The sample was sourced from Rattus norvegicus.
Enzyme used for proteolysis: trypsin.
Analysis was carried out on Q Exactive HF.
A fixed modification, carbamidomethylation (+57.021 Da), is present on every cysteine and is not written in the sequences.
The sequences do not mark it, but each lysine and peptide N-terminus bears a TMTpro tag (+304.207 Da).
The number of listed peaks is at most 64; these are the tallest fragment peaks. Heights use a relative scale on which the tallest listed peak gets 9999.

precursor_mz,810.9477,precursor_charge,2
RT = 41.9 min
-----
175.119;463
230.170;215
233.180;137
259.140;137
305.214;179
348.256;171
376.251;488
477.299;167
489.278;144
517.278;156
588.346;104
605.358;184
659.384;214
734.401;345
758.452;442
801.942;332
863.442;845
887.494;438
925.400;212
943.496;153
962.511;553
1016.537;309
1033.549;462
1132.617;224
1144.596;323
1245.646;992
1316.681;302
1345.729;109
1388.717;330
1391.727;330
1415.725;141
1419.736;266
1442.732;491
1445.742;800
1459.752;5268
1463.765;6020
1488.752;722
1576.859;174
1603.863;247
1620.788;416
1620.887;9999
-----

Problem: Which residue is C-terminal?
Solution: Arginine, R.

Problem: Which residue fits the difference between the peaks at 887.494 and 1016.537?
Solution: The gap amounts to 129.043; the matching residue is glutamate (E) at residue mass 129.043.

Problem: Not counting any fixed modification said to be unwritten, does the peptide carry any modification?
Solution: No modification to report.

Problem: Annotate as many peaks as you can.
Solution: 175.119 y1, 489.278 y4, 588.346 y5, 659.384 y6, 758.452 y7, 887.494 y8, 1016.537 y9, 1144.596 y10, 1245.646 y11, 376.251 b1, 477.299 b2, 605.358 b3, 734.401 b4, 863.442 b5, 962.511 b6, 1033.549 b7, 1132.617 b8, 1345.729 b10, 259.140 y2-NH3, 348.256 a1, 801.942 prec-H2O(2+), 1620.887 prec, 305.214 tag ion

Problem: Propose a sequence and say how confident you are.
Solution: ATQEEVAVNVTR - 0.99

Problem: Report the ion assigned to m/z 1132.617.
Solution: m/z 1132.617: b8, the first 8 residues (ATQEEVAV), charge 1+.

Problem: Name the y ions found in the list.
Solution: y1, y4, y5, y6, y7, y8, y9, y10 and y11.